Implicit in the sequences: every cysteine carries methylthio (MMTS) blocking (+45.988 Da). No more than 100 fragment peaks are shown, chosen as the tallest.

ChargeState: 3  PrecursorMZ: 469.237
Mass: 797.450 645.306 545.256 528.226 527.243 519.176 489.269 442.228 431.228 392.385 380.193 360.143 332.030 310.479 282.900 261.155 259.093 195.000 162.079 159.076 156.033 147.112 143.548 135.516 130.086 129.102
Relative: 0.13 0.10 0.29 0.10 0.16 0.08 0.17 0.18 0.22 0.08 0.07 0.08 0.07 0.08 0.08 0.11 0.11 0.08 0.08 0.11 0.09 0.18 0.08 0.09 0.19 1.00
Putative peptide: KGTEEPM(ox)KEVNK (0.90)
PTMs: oxidation on M7 | Elemental formula: C58H100N16O22S | Source protein: DEK-C domain-containing protein (AXG93_2958s1190, A0A176VFR9) | Residues: 76-87 | Neutral mass: 1404.689 Da
Ion assignments: y1-H2O = 129.102 | y1-NH3 = 130.086 | y1 = 147.112 | y2 = 261.155 | y7²⁺ = 431.228 | y4 = 489.269 | b5-H2O = 527.243 | b5-NH3 = 528.226 | b5 = 545.256 | y7-CH4SO = 797.450

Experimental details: The sample derives from Marchantia polymorpha. Digested with trypsin. Which instrument and fragmentation? Orbitrap Exploris 480 and HCD.